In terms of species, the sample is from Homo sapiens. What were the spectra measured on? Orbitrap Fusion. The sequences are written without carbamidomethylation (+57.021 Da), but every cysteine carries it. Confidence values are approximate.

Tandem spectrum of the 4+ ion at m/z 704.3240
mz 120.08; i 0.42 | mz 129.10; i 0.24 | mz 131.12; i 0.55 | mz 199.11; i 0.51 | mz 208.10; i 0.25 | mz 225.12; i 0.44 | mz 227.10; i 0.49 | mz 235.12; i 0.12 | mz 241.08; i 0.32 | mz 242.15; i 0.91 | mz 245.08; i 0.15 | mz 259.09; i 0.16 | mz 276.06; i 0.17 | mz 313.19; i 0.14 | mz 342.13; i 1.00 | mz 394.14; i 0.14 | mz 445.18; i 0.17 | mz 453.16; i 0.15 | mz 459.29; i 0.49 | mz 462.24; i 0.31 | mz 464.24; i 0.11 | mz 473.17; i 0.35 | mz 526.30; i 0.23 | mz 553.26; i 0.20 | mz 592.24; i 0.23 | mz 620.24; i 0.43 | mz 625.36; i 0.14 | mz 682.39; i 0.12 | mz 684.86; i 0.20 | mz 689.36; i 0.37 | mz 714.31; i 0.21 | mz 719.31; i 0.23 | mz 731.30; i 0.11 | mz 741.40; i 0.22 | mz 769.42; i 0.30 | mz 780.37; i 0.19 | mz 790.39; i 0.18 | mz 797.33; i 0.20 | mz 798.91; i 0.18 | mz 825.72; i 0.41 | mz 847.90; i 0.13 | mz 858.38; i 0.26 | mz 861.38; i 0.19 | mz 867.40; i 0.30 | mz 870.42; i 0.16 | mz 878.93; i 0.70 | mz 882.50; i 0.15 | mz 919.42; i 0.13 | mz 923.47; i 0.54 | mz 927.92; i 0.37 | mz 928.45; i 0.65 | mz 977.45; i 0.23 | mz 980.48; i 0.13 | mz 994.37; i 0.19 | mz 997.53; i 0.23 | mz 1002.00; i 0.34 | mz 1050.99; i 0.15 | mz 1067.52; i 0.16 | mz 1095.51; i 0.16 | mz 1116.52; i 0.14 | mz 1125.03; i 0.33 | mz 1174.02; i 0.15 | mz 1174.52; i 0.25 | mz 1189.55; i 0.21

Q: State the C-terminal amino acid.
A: It is lysine (K).

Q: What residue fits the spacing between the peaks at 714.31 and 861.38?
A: The spacing of 147.07 matches phenylalanine (F), whose residue mass is 147.07.

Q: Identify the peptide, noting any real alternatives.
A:
  IQPEDMFVCDINEKDISGPS(ph)PSKK | high

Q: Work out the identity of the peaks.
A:
mz,ion
342.13,int(PED)
242.15,b2
878.93,y16-98^2
199.11,int(PE-28)
227.10,int(PE)
459.29,y4
225.12,b2-17
620.24,int(PEDMF)
120.08,imm F
927.92,y16^2
473.17,int(PEDM)
1002.00,y18-98^2
1125.03,y20-98^2
867.40,y8
769.42,y8-98
858.38,y22^3
1174.52,y20^2 13C
129.10,y1-18
719.31,int(PEDMFV)
997.53,y10-98
977.45,y17^2
741.40,y14-98^2
1189.55,y21-98^2
714.31,b6
684.86,y13-98^2
861.38,b7
780.37,y7
798.91,y15-98^2
790.39,y14^2
276.06,int(CD)
1067.52,y19-98^2
1095.51,y10
245.08,int(ED)
882.50,y9-98
1174.02,y20^2
1050.99,y18^2
1116.52,y19^2
625.36,y6-98
394.14,int(DMF)
313.19,y6-98^2
847.90,y15^2
980.48,y9
682.39,y7-98

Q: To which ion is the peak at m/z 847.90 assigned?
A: The ion at m/z 847.90 is y15^2, corresponding to the last 15 residues (DINEKDISGPSPSKK), charge 2+.

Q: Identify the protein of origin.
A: Methylthioribulose-1-phosphate dehydratase (APIP, Q96GX9), residues 68 to 91.